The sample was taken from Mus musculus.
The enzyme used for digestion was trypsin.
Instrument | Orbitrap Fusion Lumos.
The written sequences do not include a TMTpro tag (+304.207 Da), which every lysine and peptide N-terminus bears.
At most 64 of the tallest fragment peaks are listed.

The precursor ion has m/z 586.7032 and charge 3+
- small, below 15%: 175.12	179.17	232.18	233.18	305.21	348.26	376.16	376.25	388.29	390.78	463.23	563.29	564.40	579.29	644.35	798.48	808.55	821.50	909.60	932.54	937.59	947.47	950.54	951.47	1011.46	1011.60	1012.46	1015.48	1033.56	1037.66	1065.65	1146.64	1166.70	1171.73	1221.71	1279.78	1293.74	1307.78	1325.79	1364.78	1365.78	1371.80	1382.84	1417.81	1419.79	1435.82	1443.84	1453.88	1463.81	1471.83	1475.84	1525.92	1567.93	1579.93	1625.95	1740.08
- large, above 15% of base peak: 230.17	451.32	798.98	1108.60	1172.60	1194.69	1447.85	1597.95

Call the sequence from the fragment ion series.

Precursor m/z 586.7032 at 3+ works out to 1757.088 Da neutral mass.

y-ion ladder, read starting at the C-terminus, from H2O plus a proton (19.018):
y1 451.32: +432.30 = K(+304.21)
y2 564.40: +113.08 = L/I
y4 821.50: +257.10 = a gap that could be A + W, or E + Q
y5 950.54: +129.04 = E
y6 1382.84: +432.30 = K(+304.21)
Step from the final y ion to the whole peptide (MH+): 375.26 = A with the terminal +304.21

Start at 1.007 (a proton) and follow the b series from the N-terminus:
b1 376.25: +375.24 = A with the terminal +304.21
b2 808.55: +432.30 = K(+304.21)
b3 937.59: +129.04 = E
b4 1065.65: +128.06 = Q
b5 1194.69: +129.04 = E
b6 1307.78: +113.09 = L/I
The gap from the last b ion to the whole peptide (MH+, less water) is 432.30, which corresponds to K(+304.21)

The match is the peptide AKEQELK. Its calculated mass is 1757.087 Da. The masses do not tell L from I, so that choice is not read from the ladders.

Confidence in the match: confident
Explained peaks: 305.21 = whole tag | 348.26 = a1 | 376.25 = b1 | 451.32 = y1 | 564.40 = y2 | 808.55 = b2 | 821.50 = y4 | 909.60 = a3 | 932.54 = y5-H2O | 937.59 = b3 | 950.54 = y5 | 1037.66 = a4 | 1065.65 = b4 | 1166.70 = a5 | 1194.69 = b5 | 1279.78 = a6 | 1307.78 = b6 | 1382.84 = y6